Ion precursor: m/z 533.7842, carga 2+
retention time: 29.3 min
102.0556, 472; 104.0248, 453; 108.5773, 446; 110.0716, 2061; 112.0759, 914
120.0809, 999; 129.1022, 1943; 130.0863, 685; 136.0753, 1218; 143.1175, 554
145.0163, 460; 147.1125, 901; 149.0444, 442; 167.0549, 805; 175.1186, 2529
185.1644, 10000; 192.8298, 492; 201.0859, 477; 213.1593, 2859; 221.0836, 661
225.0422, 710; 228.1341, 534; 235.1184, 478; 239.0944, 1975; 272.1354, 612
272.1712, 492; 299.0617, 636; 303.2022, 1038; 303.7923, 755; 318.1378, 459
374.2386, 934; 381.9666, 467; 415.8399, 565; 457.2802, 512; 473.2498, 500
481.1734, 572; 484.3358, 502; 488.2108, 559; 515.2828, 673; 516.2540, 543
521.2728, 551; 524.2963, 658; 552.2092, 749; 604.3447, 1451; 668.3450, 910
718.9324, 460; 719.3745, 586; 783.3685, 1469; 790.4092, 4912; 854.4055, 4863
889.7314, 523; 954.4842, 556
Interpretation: LVADFM(+15.99)AK(+27.99)K
Probability correct: 90%
PTMs: oxidation on M6 and formylation on K8
Formula: C48H79N11O14S
Monoisotopic mass: 1065.5529 Da
Precursor mass error: +0.9 ppm
Matched intensity: 58%
Measured neutral mass: 1065.554 Da
Residues the ladder does not order: L1-V2
Ions assigned: y1 +K at 147.1125, y2 +K(+27.99) at 303.2022, y3 +A at 374.2386, y4 +M(+15.99) at 521.2728, y5 +F at 668.3450, y6 +D at 783.3685, y7 +A at 854.4055, b2 +LV at 213.1593, y1-H2O at 129.1022, y1-NH3 at 130.0863, y5-CH4SO at 604.3447, y6-CH4SO at 719.3745, y7-CH4SO at 790.4092, a2 at 185.1644, internal AK(+27.99) at 228.1341, internal ADFM(+15.99) at 481.1734, immonium F at 120.0809

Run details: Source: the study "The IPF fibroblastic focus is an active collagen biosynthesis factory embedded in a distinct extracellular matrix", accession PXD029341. The sample derives from Homo sapiens. Experimental condition: material: lung tissue, laser capture microdissected; clinical group: idiopathic pulmonary fibrosis. Digest: trypsin. Fragmentation was carried out by HCD, with Q Exactive HF as the instrument.